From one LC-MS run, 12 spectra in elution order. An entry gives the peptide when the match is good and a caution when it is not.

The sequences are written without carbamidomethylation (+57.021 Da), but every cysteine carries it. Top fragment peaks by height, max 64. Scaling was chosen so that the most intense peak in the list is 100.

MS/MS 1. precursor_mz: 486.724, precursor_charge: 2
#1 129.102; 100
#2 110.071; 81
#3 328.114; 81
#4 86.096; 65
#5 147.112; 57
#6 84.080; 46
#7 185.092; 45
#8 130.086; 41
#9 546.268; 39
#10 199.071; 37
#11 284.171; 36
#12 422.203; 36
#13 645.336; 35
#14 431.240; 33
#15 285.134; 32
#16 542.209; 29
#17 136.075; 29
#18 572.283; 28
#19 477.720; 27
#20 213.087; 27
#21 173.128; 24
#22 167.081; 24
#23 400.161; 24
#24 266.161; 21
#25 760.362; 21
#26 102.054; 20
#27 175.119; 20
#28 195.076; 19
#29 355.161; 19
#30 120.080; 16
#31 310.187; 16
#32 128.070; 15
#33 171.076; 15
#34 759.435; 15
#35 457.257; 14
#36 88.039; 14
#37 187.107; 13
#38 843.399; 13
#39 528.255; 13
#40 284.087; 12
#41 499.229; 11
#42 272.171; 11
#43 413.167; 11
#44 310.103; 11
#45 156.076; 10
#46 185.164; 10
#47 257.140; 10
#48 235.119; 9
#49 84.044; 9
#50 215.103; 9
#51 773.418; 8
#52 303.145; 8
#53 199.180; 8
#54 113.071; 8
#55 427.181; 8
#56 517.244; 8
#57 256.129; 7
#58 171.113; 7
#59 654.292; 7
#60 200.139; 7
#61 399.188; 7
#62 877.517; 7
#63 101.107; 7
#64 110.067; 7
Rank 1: unidentified

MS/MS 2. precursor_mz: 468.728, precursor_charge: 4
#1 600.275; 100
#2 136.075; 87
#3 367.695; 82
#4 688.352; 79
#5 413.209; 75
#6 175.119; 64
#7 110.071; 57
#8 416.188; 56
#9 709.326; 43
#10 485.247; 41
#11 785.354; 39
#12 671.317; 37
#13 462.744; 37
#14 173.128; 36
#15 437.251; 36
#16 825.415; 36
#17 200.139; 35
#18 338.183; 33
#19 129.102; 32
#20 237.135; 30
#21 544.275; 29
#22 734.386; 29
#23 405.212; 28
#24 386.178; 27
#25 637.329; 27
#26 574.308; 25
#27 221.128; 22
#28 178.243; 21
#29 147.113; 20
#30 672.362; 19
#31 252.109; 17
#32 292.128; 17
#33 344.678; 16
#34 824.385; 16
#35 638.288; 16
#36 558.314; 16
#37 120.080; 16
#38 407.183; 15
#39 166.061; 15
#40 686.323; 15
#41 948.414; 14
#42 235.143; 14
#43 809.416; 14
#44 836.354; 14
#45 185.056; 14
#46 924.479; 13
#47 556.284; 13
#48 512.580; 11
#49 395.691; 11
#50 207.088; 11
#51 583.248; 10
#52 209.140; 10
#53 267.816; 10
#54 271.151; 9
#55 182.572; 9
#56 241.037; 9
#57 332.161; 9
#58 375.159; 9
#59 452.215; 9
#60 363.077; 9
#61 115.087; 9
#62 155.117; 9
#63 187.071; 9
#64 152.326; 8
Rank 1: unknown

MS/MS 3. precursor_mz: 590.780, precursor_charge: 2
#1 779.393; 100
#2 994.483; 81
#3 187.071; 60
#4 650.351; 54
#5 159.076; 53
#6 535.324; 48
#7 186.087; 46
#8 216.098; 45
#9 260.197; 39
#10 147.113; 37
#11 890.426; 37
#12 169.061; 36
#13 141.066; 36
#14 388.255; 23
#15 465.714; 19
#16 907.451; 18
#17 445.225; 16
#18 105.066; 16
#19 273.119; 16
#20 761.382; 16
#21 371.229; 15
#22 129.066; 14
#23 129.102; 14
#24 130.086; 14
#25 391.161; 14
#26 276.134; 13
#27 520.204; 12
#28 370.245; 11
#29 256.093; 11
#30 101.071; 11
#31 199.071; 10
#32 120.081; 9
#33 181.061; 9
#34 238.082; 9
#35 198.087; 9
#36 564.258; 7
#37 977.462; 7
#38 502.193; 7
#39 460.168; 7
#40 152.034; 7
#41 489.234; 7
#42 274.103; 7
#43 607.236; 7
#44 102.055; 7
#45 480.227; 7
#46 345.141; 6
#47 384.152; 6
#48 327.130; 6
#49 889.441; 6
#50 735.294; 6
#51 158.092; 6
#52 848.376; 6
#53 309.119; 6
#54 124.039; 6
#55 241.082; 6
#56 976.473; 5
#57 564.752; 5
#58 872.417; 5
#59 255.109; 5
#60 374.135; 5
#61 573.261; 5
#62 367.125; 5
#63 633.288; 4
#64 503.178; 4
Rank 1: GQSQEDFQLK via the M+1 peak (prob. 85%); or something unlisted (prob. 15%)
Fragment ions: 101.071 -> immonium Q, 102.055 -> immonium E, 120.081 -> immonium F, 129.102 -> y1-H2O, 130.086 -> y1-NH3, 147.113 -> y1, 158.092 -> a2, 169.061 -> b2-NH3, 186.087 -> b2, 198.087 -> int QS-H2O, 216.098 -> int QS, 255.109 -> b3-H2O, 256.093 -> b3-NH3, 260.197 -> y2, 273.119 -> b3, 276.134 -> int FQ, 327.130 -> int SQE-H2O, 345.141 -> int SQE, 370.245 -> y3-H2O, 371.229 -> y3-NH3, 384.152 -> b4-NH3, 388.255 -> y3, 391.161 -> int DFQ, 445.225 -> y7-H2O²⁺, 460.168 -> int SQED, 489.234 -> y8-NH3²⁺, 520.204 -> int QEDF, 535.324 -> y4, 650.351 -> y5, 761.382 -> y6-H2O, 779.393 -> y6, 889.441 -> y7-H2O, 890.426 -> y7-NH3, 907.451 -> y7, 976.473 -> y8-H2O, 977.462 -> y8-NH3, 994.483 -> y8

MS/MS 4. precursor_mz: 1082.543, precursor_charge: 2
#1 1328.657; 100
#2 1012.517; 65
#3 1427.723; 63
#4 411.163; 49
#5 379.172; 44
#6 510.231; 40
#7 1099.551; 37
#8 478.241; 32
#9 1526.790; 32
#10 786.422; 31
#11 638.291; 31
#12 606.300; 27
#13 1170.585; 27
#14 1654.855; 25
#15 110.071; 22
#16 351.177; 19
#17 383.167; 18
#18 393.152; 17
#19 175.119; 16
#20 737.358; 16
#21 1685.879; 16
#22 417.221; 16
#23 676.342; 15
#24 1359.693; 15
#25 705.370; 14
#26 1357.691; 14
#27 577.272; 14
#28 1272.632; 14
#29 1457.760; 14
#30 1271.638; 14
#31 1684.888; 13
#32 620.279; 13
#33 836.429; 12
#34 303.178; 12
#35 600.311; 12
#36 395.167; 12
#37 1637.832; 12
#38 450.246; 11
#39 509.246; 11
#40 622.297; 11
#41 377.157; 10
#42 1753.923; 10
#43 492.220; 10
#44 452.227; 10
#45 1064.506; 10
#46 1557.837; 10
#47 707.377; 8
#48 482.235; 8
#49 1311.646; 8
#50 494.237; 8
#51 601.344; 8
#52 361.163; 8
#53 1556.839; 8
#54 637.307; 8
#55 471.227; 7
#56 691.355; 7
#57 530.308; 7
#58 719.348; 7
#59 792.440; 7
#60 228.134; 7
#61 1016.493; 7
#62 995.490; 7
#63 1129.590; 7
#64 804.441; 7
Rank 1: [Acetyl]-SGSHVQVVGTASPEGGAALNQR (prob. 85%); or something unlisted (prob. 15%)
Fragment ions: 110.071 -> immonium H, 175.119 -> y1, 228.134 -> int VQ, 303.178 -> y2, 383.167 -> a4, 393.152 -> b4-H2O, 411.163 -> b4, 417.221 -> y3, 452.227 -> int SHVQ, 482.235 -> a5, 492.220 -> b5-H2O, 510.231 -> b5, 530.308 -> y4, 601.344 -> y5, 620.279 -> b6-H2O, 638.291 -> b6, 719.348 -> b7-H2O, 737.358 -> b7, 786.422 -> y8, 836.429 -> b8, 995.490 -> b21²⁺, 1012.517 -> y10, 1099.551 -> y11, 1170.585 -> y12, 1271.638 -> y13, 1272.632 -> y13 M+1, 1328.657 -> y14, 1427.723 -> y15, 1526.790 -> y16, 1637.832 -> y17-NH3, 1654.855 -> y17, 1753.923 -> y18

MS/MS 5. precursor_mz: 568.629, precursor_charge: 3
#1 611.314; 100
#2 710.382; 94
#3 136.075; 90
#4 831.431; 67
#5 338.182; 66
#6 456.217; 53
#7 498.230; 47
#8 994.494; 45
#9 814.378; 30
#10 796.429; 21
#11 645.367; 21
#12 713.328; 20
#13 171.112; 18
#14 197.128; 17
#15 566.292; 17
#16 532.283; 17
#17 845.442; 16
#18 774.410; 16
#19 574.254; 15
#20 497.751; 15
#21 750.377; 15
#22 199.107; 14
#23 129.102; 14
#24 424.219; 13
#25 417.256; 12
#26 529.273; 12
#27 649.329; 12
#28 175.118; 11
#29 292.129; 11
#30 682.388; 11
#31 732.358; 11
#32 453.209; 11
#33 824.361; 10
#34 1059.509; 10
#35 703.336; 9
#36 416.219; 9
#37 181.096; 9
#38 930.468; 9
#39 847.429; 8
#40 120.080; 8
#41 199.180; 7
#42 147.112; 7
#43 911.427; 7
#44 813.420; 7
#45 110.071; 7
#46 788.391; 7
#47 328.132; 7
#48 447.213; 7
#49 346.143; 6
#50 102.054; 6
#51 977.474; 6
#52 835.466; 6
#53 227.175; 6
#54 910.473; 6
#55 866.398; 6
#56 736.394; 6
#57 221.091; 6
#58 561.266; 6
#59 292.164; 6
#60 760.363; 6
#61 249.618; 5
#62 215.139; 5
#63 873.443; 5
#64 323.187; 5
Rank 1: [Delta:H(2)C(2)]-ERADIVYGEIDRNK (prob. 35%); or something unlisted (prob. 65%)
Fragment ions: 102.054 -> immonium E, 129.102 -> y1-H2O, 136.075 -> immonium Y, 147.112 -> y1, 221.091 -> int YG, 249.618 -> b4²⁺, 323.187 -> y5²⁺, 416.219 -> y7²⁺, 417.256 -> y3, 497.751 -> y8²⁺, 498.230 -> b4, 532.283 -> y4, 611.314 -> b5, 645.367 -> y5, 682.388 -> a6, 710.382 -> b6, 774.410 -> y6, 813.420 -> y7-H2O, 831.431 -> y7, 873.443 -> b7, 930.468 -> b8, 977.474 -> y8-NH3, 994.494 -> y8, 1059.509 -> b9

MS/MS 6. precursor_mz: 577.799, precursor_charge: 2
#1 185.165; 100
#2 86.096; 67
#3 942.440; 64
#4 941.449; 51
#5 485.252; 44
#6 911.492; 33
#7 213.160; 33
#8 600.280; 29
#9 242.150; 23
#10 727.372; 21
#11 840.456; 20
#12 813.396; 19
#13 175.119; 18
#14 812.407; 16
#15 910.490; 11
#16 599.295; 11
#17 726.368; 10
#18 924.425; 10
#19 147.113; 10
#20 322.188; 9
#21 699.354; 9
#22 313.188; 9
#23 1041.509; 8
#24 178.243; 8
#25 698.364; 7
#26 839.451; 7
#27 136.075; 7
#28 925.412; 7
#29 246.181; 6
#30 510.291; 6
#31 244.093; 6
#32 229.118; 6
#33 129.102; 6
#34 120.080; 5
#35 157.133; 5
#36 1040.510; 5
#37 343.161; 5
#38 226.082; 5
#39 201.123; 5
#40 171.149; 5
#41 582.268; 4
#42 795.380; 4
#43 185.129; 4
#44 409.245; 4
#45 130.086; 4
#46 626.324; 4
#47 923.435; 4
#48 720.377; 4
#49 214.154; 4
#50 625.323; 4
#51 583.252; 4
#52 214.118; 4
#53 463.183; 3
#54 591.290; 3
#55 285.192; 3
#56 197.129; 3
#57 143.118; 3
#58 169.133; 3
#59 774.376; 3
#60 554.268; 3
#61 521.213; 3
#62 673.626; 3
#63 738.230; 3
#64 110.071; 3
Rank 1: LVENVN[Deamidated]YFR (prob. 80%); or something unlisted (prob. 20%)
Fragment ions: 86.096 -> immonium L/I, 120.080 -> immonium F, 136.075 -> immonium Y, 175.119 -> y1, 185.165 -> a2, 201.123 -> int VE-CO, 213.160 -> b2, 214.118 -> int NV, 226.082 -> int EN-H2O, 229.118 -> int VE, 244.093 -> int EN, 322.188 -> y2, 343.161 -> int VEN, 485.252 -> y3, 582.268 -> y4-H2O, 583.252 -> y4-NH3, 600.280 -> y4, 699.354 -> y5, 813.396 -> y6, 924.425 -> y7-H2O, 925.412 -> y7-NH3, 942.440 -> y7, 1041.509 -> y8

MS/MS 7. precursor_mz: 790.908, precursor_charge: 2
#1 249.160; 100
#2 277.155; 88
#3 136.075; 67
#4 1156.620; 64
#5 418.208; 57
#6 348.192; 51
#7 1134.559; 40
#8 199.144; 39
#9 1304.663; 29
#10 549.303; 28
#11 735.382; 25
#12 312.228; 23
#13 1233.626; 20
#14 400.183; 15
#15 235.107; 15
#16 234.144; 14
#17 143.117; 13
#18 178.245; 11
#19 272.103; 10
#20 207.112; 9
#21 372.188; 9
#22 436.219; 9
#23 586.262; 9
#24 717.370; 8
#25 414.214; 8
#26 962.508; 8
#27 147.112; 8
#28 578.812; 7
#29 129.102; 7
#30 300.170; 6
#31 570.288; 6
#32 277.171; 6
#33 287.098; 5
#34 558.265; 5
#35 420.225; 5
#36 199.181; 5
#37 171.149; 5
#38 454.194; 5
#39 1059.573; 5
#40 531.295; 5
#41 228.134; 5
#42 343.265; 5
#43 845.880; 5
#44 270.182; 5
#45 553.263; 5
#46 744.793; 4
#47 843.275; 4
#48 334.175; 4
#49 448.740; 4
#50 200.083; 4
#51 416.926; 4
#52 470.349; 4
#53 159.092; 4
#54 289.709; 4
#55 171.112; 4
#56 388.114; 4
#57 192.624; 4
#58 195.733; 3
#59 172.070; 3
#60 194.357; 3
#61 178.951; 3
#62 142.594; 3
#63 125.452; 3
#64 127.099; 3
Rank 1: IYAVGDNLWLW[Oxidation]SK (prob. 75%); or something unlisted (prob. 25%)
Fragment ions: 129.102 -> y1-H2O, 136.075 -> immonium Y, 143.117 -> int AV-CO, 147.112 -> y1, 159.092 -> immonium W, 171.112 -> int AV, 207.112 -> int YA-CO, 228.134 -> int NL, 234.144 -> y2, 235.107 -> int YA, 249.160 -> a2, 277.155 -> b2, 287.098 -> int GDN, 300.170 -> int LW, 334.175 -> int YAV, 348.192 -> b3, 400.183 -> int GDNL, 414.214 -> int NLW, 418.208 -> y3-H2O, 436.219 -> y3, 531.295 -> y4-H2O, 549.303 -> y4, 717.370 -> y5-H2O, 735.382 -> y5, 962.508 -> y7, 1134.559 -> y9, 1233.626 -> y10, 1304.663 -> y11

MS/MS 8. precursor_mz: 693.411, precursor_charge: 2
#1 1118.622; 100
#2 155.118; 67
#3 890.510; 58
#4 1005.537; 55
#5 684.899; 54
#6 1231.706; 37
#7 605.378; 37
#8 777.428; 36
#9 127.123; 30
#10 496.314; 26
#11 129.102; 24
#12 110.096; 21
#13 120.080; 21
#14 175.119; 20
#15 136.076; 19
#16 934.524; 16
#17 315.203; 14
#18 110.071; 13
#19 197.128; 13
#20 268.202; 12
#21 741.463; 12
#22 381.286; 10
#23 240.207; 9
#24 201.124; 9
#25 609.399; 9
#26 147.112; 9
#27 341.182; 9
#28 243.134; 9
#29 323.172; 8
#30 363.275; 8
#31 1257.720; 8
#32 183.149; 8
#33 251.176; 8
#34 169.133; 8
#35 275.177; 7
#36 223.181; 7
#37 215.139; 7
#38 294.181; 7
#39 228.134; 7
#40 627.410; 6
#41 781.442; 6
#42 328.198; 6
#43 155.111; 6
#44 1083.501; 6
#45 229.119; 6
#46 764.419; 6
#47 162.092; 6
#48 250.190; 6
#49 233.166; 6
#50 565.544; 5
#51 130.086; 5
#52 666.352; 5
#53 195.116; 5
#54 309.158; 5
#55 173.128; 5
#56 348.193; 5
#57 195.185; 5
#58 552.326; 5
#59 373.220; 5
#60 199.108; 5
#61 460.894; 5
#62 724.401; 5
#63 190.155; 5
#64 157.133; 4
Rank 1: [Delta:H(2)C(2)]-KLLDIGDFIGIR (prob. 90%)
Fragment ions: 120.080 -> immonium F, 127.123 -> a1, 155.118 -> b1, 175.119 -> y1, 201.124 -> int LD-CO, 229.119 -> int LD, 240.207 -> a2, 250.190 -> b2-H2O, 251.176 -> b2-NH3, 268.202 -> b2, 328.198 -> y3-NH3, 363.275 -> b3-H2O, 381.286 -> b3, 496.314 -> b4, 605.378 -> y5, 609.399 -> b5, 684.899 -> precursor-NH3²⁺, 764.419 -> b7-NH3, 777.428 -> y7, 781.442 -> b7, 890.510 -> y8, 1005.537 -> y9, 1118.622 -> y10, 1231.706 -> y11

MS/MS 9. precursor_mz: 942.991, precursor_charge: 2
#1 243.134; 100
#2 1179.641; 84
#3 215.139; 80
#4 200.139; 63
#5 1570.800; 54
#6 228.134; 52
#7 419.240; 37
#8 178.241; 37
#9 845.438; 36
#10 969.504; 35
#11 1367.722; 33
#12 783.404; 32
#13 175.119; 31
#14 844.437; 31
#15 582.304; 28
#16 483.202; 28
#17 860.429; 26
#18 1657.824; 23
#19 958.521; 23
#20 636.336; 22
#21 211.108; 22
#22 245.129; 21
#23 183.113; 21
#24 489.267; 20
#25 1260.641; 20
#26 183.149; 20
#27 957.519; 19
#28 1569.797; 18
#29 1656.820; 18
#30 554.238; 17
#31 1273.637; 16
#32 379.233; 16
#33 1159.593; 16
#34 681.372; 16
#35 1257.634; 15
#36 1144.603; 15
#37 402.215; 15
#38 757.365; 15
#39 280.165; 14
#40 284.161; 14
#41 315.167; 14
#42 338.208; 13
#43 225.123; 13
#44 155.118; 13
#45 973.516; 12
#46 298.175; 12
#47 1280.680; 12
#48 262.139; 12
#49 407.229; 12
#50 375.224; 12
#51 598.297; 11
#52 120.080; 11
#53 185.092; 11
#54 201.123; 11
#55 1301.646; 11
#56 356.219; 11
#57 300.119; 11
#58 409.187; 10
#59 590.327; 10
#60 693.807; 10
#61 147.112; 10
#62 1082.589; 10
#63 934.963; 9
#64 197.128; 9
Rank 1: NLTPSLN[Deamidated]WLYVYPFR via the M+1 peak (prob. 60%); or NLTPSLNWLYVYPFR via the M+2 peak (prob. 20%); or N[Deamidated]LTPSLNWLYVYPFR via the M+1 peak (prob. 10%)
Deamidation and a 13C precursor both add about 1 Da.
Fragment ions (top candidate): 120.080 -> immonium F, 175.119 -> y1, 200.139 -> a2, 211.108 -> b2-NH3, 228.134 -> b2, 280.165 -> int PSL-H2O, 298.175 -> int PSL, 402.215 -> y3-NH3, 419.240 -> y3, 582.304 -> y4, 681.372 -> y5, 844.437 -> y6, 845.438 -> y6 M+1, 957.519 -> y7, 958.521 -> y7 M+1

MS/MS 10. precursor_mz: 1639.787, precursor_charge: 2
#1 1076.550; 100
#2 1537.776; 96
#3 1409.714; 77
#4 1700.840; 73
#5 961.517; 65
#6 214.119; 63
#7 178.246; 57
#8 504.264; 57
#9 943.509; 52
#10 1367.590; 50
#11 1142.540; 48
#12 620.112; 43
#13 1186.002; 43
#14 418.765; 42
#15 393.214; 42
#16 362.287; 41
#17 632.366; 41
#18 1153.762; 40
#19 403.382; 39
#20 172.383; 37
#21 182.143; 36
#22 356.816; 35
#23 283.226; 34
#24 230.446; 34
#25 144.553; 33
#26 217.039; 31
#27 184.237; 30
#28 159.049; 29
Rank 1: GGVLDM[Oxidation]ETEIVSSATAYGAGYIDESLKDLEK via the M+1 peak (prob. 90%)
Fragment ions: 214.119 -> b3, 504.264 -> y4, 632.366 -> y5, 943.509 -> y8-H2O, 961.517 -> y8, 1076.550 -> y9, 1142.540 -> b11-H2O, 1409.714 -> y12, 1537.776 -> y14, 1700.840 -> y15

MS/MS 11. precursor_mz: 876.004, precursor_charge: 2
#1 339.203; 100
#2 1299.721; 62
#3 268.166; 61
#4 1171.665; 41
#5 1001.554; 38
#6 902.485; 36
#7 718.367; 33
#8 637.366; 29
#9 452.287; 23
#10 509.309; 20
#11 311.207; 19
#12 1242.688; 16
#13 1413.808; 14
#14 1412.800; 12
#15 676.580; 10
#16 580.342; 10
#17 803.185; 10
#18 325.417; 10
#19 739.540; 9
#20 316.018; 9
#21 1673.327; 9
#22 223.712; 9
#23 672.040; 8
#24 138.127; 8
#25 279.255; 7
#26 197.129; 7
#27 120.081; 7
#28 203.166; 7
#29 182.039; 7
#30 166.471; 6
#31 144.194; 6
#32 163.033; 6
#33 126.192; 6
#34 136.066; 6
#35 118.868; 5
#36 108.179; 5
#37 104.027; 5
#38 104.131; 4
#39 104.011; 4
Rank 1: [Delta:H(2)C(2)]-LGAAIGAGLVAIGAGMGIGR (prob. 90%)
Fragment ions: 197.129 -> b2, 268.166 -> b3, 311.207 -> a4, 339.203 -> b4, 452.287 -> b5, 509.309 -> b6, 580.342 -> b7, 637.366 -> b8, 718.367 -> y8, 902.485 -> y10, 1001.554 -> y11, 1171.665 -> y13, 1242.688 -> y14, 1299.721 -> y15, 1412.800 -> y16, 1413.808 -> y16 M+1

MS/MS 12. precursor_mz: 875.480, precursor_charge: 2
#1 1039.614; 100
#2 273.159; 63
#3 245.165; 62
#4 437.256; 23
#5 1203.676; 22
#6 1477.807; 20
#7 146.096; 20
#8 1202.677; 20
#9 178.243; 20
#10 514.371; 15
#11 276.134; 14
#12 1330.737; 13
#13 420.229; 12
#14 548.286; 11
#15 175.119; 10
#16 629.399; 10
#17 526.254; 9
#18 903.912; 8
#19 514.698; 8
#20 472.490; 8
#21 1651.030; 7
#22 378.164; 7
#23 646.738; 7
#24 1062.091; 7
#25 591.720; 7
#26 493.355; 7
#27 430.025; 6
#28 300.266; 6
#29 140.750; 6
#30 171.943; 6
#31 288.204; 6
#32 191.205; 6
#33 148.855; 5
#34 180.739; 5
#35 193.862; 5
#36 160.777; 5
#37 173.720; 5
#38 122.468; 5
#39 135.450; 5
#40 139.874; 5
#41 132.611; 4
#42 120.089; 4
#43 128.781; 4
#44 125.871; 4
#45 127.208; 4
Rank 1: [Delta:H(2)C(2)]-VFFQYPLAEDILLR (prob. 85%); or something unlisted (prob. 15%)
Fragment ions: 175.119 -> y1, 245.165 -> a2, 273.159 -> b2, 276.134 -> int FQ, 288.204 -> y2, 420.229 -> b3, 514.371 -> y4, 526.254 -> int PLAED, 548.286 -> b4, 629.399 -> y5, 1039.614 -> y9, 1202.677 -> y10, 1203.676 -> y10 M+1, 1330.737 -> y11, 1477.807 -> y12

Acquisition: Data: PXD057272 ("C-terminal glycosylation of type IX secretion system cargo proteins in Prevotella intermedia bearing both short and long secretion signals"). The sample material stems from Prevotella intermedia ATCC 25611 = DSM 20706. Sample details: strain: ATCC 25611; medium: brain-heart infusion and tryptic soy broth with hemin, vitamin K and cysteine; time: 24 h growth. enzyme=trypsin. Instrument | Orbitrap Fusion Lumos.